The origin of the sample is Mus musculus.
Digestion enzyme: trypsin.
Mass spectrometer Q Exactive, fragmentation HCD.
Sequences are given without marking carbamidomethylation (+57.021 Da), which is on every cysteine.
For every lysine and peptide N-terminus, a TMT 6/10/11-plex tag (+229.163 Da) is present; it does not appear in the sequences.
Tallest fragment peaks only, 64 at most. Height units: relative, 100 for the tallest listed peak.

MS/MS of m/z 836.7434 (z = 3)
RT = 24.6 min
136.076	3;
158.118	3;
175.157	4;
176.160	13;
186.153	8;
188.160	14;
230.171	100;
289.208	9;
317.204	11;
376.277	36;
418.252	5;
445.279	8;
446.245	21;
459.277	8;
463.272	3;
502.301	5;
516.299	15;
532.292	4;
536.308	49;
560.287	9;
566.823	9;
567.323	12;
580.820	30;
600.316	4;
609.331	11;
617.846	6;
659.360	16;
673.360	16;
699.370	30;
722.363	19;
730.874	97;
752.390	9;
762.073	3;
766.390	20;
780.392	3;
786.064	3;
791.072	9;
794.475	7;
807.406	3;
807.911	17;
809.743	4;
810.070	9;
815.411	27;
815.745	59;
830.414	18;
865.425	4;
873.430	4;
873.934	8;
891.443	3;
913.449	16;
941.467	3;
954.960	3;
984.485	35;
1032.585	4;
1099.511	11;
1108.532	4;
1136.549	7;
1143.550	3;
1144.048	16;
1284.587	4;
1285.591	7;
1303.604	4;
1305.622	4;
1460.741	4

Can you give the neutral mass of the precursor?
The neutral mass is 2507.208 Da, from (m/z − 1.00728) × 3.

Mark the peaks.
136.076 = immonium Y | 230.171 = whole tag | 289.208 = a1 | 317.204 = b1 | 376.277 = y1 | 418.252 = a2 | 446.245 = b2 | 459.277 = b4 2+ | 516.299 = b5 2+ | 532.292 = a3 | 536.308 = y2 | 560.287 = b3 | 580.820 = b6 2+ | 609.331 = b7 2+ | 673.360 = b8 2+ | 699.370 = y3 | 722.363 = b9-NH3 2+ | 730.874 = b9 2+ | 766.390 = b10 2+ | 815.411 = precursor-CH4SO 3+ | 815.745 = precursor-CH4SO 3+ iso1 | 830.414 = y4 | 913.449 = y5-CH4SO | 984.485 = y6-CH4SO | 1099.511 = y7-CH4SO | 1284.587 = y9-CH4SO | 1460.741 = b9

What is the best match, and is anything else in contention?
* SENKNEGQDAM(ox)MYCK - very high

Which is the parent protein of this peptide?
Neuroplastin (Nptn, P97300), residues 245 to 259.

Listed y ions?
y1, y2, y3 and y4.

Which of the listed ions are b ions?
b1, b2, b3, b4, b5, b6, b7, b8, b9 and b10.